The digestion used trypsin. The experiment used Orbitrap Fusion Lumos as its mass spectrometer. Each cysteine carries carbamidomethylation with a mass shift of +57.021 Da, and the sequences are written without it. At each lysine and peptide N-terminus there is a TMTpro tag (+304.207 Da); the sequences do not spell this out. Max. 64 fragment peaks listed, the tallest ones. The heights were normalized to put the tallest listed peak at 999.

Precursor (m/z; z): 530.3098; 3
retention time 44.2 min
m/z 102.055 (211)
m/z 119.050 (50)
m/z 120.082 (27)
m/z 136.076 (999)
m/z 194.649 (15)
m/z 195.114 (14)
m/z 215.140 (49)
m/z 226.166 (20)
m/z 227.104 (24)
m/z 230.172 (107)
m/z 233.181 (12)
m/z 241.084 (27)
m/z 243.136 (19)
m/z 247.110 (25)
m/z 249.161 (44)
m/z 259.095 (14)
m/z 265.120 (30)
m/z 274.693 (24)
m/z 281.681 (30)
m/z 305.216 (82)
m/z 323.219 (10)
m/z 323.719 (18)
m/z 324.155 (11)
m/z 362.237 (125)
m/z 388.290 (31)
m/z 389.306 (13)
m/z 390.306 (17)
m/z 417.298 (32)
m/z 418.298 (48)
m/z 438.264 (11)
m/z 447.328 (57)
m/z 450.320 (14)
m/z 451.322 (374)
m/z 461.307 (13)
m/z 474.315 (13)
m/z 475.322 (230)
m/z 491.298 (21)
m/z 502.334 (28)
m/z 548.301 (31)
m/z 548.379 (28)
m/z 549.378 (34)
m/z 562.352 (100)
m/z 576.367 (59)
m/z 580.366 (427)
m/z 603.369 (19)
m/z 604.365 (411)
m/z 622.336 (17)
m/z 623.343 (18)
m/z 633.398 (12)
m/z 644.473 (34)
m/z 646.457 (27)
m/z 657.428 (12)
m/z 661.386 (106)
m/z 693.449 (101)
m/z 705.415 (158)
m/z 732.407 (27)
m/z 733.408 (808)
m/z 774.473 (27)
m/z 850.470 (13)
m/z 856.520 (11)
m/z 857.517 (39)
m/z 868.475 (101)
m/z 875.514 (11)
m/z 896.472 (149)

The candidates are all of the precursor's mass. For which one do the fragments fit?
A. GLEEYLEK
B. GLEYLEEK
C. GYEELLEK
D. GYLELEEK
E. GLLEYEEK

GLEEYLEK, choice A.

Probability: 0.99
Fragment annotation: 102.055 immonium E, 136.076 immonium Y, 215.140 internal LE-CO, 226.166 y1 2+, 241.084 internal EE-H2O, 243.136 internal LE, 259.095 internal EE, 281.681 y2-H2O 2+, 305.216 cleaved tag, 362.237 b1, 447.328 a2, 451.322 y1, 475.322 b2, 562.352 y2-H2O, 576.367 a3, 580.366 y2, 604.365 b3, 693.449 y3, 705.415 a4, 733.408 b4, 856.520 y4, 868.475 a5, 896.472 b5